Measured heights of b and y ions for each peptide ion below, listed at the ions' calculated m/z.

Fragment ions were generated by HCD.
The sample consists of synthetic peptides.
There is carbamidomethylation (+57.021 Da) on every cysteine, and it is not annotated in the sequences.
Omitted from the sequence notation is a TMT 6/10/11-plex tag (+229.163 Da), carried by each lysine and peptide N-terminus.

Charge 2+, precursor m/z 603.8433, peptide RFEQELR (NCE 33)
• [175.12]=400 [y1]
• [288.20]=999 [y2]
• [386.27]=120 [b1]
• [417.25]=20 [y3]
• [460.25]=100 [b5²⁺]
• [516.79]=100 [b6²⁺]
• [545.30]=150 [y4]
• [662.38]=120 [b3]
• [674.35]=20 [y5]
• [790.44]=40 [b4]
• [821.42]=130 [y6]
• [919.48]=519 [b5]
• [1032.57]=150 [b6]

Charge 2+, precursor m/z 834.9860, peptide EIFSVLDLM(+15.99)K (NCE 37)
• [359.21]=999 [b1]
• [376.28]=410 [y1]
• [472.30]=679 [b2]
• [523.31]=70 [y2]
• [619.37]=450 [b3]
• [636.40]=200 [y3]
• [706.40]=549 [b4]
• [751.42]=80 [y4]
• [805.47]=420 [b5]
• [864.51]=90 [y5]
• [918.55]=240 [b6]
• [963.57]=30 [y6]
• [1033.58]=779 [b7]
• [1050.61]=60 [y7]
• [1146.66]=180 [b8]
• [1197.68]=50 [y8]
• [1293.70]=20 [b9]
• [1310.76]=30 [y9]

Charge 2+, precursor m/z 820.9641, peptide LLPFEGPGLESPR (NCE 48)
• [175.12]=220 [y1]
• [272.17]=200 [y2]
• [343.25]=999 [b1]
• [359.20]=180 [y3]
• [456.34]=260 [b2]
• [488.25]=20 [y4]
• [553.39]=10 [b3]
• [601.33]=10 [y5]
• [658.35]=10 [y6]
• [700.46]=30 [b4]
• [755.40]=30 [y7]
• [812.43]=100 [y8]
• [829.50]=20 [b5]
• [886.52]=40 [b6]
• [941.47]=10 [y9]
• [1040.60]=10 [b8]
• [1088.54]=10 [y10]
• [1185.59]=30 [y11]

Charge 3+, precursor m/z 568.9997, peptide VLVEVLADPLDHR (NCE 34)
• [175.12]=120 [y1]
• [312.18]=470 [y2]
• [319.17]=380 [y5²⁺]
• [329.24]=60 [b1]
• [376.69]=80 [y6²⁺]
• [412.21]=50 [y7²⁺]
• [427.20]=80 [y3]
• [442.32]=120 [b2]
• [468.75]=60 [y8²⁺]
• [540.29]=60 [y4]
• [541.39]=200 [b3]
• [637.34]=869 [y5]
• [670.43]=999 [b4]
• [752.37]=190 [y6]
• [769.50]=859 [b5]
• [823.41]=290 [y7]
• [882.59]=110 [b6]
• [936.49]=120 [y8]
• [953.62]=30 [b7]
• [1068.65]=90 [b8]

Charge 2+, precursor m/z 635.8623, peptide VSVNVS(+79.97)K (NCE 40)
• [329.24]=789 [b1]
• [376.28]=999 [y1]
• [416.27]=300 [b2]
• [515.34]=110 [b3]
• [629.38]=220 [b4]
• [728.45]=120 [b5]

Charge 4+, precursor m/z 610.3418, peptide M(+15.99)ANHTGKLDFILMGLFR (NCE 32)
• [175.12]=151 [y1]
• [350.18]=283 [b4²⁺]
• [400.70]=189 [b5²⁺]
• [443.26]=94 [b8³⁺]
• [481.60]=547 [b9³⁺]
• [492.29]=584 [y4]
• [530.62]=452 [b10³⁺]
• [562.29]=339 [b3]
• [568.32]=434 [b11³⁺]
• [623.33]=980 [y5]
• [721.89]=151 [b9²⁺]
• [736.42]=999 [y6]
• [791.47]=170 [y11²⁺]
• [795.43]=226 [b10²⁺]
• [819.98]=792 [y12²⁺]
• [849.50]=226 [y7]
• [870.51]=622 [y13²⁺]
• [996.57]=377 [y8]
• [1111.60]=94 [y9]

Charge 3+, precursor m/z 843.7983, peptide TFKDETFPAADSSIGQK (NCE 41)
• [331.22]=260 [b1]
• [376.28]=639 [y1]
• [418.28]=50 [b3²⁺]
• [475.79]=999 [b4²⁺]
• [478.29]=130 [b2]
• [504.33]=210 [y2]
• [540.31]=589 [b5²⁺]
• [561.36]=989 [y3]
• [590.83]=480 [b6²⁺]
• [664.37]=310 [b7²⁺]
• [674.44]=230 [y4]
• [712.89]=90 [b8²⁺]
• [748.41]=130 [b9²⁺]
• [761.47]=140 [y5]
• [783.93]=30 [b10²⁺]
• [835.54]=50 [b3]
• [841.45]=100 [b11²⁺]
• [848.50]=260 [y6]
• [884.96]=10 [b12²⁺]
• [950.57]=250 [b4]
• [963.53]=120 [y7]
• [1026.55]=40 [y15²⁺]
• [1034.57]=80 [y8]
• [1079.61]=120 [b5]
• [1105.61]=50 [y9]
• [1180.66]=100 [b6]
• [1202.66]=110 [y10]
• [1327.73]=50 [b7]
• [1349.73]=10 [y11]

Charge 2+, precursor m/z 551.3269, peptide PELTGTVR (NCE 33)
• [175.12]=999 [y1]
• [274.19]=60 [y2]
• [375.24]=20 [y3]
• [432.26]=70 [y4]
• [456.27]=330 [b2]
• [533.30]=170 [y5]
• [569.35]=190 [b3]
• [646.39]=250 [y6]
• [670.40]=140 [b4]
• [727.42]=160 [b5]
• [775.43]=60 [y7]
• [828.47]=450 [b6]
• [927.53]=250 [b7]

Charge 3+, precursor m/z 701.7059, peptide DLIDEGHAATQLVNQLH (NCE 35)
• [156.08]=999 [y1]
• [269.16]=160 [y2]
• [345.20]=130 [b1]
• [397.22]=20 [y3]
• [458.28]=90 [b2]
• [505.26]=500 [b7²⁺]
• [511.26]=90 [y4]
• [540.78]=340 [b8²⁺]
• [576.30]=240 [b9²⁺]
• [610.33]=60 [y5]
• [616.33]=30 [y11²⁺]
• [626.82]=130 [b10²⁺]
• [686.39]=330 [b4]
• [690.85]=390 [b11²⁺]
• [723.41]=40 [y6]
• [747.39]=250 [b12²⁺]
• [796.93]=100 [b13²⁺]
• [815.43]=100 [b5]
• [853.95]=70 [b14²⁺]
• [872.46]=460 [b6]
• [917.98]=50 [b15²⁺]
• [952.52]=60 [y8]
• [974.52]=20 [b16²⁺]
• [1009.52]=50 [b7]
• [1023.56]=50 [y9]
• [1080.55]=40 [b8]
• [1094.60]=40 [y10]
• [1151.59]=30 [b9]

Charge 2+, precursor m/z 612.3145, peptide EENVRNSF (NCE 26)
• [166.09]=140 [y1]
• [253.12]=250 [y2]
• [359.21]=310 [b1]
• [367.16]=60 [y3]
• [429.24]=999 [b5²⁺]
• [486.26]=539 [b6²⁺]
• [488.26]=450 [b2]
• [523.26]=100 [y4]
• [529.78]=549 [b7²⁺]
• [602.30]=749 [b3]
• [622.33]=160 [y5]
• [701.37]=749 [b4]
• [736.37]=500 [y6]
• [865.42]=390 [y7]

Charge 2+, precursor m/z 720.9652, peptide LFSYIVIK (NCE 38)
• [343.25]=999 [b1]
• [376.28]=959 [y1]
• [489.36]=699 [y2]
• [490.32]=420 [b2]
• [577.35]=450 [b3]
• [588.43]=619 [y3]
• [701.51]=330 [y4]
• [740.42]=569 [b4]
• [853.50]=579 [b5]
• [864.58]=160 [y5]
• [951.61]=250 [y6]
• [952.57]=509 [b6]
• [1065.65]=150 [b7]
• [1098.68]=290 [y7]

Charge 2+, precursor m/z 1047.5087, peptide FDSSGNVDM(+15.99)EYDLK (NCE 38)
• [376.28]=609 [y1]
• [377.24]=220 [b1]
• [489.36]=999 [y2]
• [492.27]=819 [b2]
• [579.30]=140 [b3]
• [604.39]=160 [y3]
• [666.33]=120 [b4]
• [723.35]=100 [b5]
• [767.45]=130 [y4]
• [837.39]=250 [b6]
• [896.49]=60 [y5]
• [936.46]=120 [b7]
• [1051.49]=240 [b8]

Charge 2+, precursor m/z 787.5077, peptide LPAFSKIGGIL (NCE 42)
• [343.25]=999 [b1]
• [440.31]=50 [b2]
• [511.34]=110 [b3]
• [551.85]=120 [b6²⁺]
• [608.40]=40 [b7²⁺]
• [616.38]=10 [y10²⁺]
• [636.91]=40 [b8²⁺]
• [658.41]=80 [b4]
• [665.42]=120 [b9²⁺]
• [721.96]=20 [b10²⁺]
• [745.44]=50 [b5]
• [829.57]=70 [y6]
• [916.60]=120 [y7]
• [1063.67]=90 [y8]
• [1134.71]=60 [y9]
• [1231.76]=300 [y10]